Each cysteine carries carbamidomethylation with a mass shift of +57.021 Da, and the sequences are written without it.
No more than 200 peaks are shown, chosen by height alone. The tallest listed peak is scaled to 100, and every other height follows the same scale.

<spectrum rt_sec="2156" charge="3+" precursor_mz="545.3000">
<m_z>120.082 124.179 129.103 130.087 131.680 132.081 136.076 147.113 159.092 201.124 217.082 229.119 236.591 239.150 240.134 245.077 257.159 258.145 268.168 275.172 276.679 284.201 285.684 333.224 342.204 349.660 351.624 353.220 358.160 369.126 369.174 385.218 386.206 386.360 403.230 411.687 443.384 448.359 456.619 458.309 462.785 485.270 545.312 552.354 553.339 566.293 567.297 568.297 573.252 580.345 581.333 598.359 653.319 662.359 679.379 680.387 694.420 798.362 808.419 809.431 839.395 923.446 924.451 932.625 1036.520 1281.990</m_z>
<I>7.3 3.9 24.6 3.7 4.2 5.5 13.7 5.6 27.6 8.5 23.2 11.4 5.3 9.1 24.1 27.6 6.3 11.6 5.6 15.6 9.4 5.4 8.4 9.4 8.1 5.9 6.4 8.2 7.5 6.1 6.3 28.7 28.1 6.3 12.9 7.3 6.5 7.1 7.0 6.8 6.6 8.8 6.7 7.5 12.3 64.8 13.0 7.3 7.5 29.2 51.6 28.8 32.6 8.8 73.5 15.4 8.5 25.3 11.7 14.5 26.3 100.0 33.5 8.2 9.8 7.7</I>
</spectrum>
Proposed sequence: QKVEILN(deam)ELYQQK, probability 0.99
Modifications: deamidation on N7 | Chemical formula: C73H120N18O24 | Calculated monoisotopic mass: 1632.8723 Da | Share of listed intensity explained: 71% | Bonds covered: 10 of 12 | Residues whose order the peaks leave open: Q1-K2, V3-E4
Peak assignments: [(923.45, "y7"), (679.38, "y5"), (566.29, "y4"), (581.33, "b5-NH3"), (924.45, "y7 M+1"), (580.35, "b5-H2O"), (598.36, "b5"), (385.22, "y3-H2O"), (386.21, "y3-NH3"), (245.08, "int(N(deam)E)"), (129.10, "y1-H2O"), (240.13, "b2-NH3"), (217.08, "int(N(deam)E-CO)"), (275.17, "y2"), (680.39, "y5 M+1"), (809.43, "b7-NH3"), (136.08, "Y immonium"), (567.30, "y4 M+1"), (403.23, "y3"), (808.42, "y6"), (258.15, "y2-NH3"), (229.12, "int(VE)"), (1036.52, "y8"), (239.15, "b2-H2O"), (485.27, "b4"), (662.36, "y5-NH3"), (694.42, "b6-NH3"), (201.12, "int(VE-CO)"), (342.20, "int(VEI)"), (358.16, "int(LN(deam)E)"), (568.30, "y4 M+2"), (257.16, "b2"), (147.11, "y1"), (130.09, "y1-NH3")]

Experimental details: Sample: Homo sapiens. Digestion protease: trypsin. Acquired with HCD fragmentation.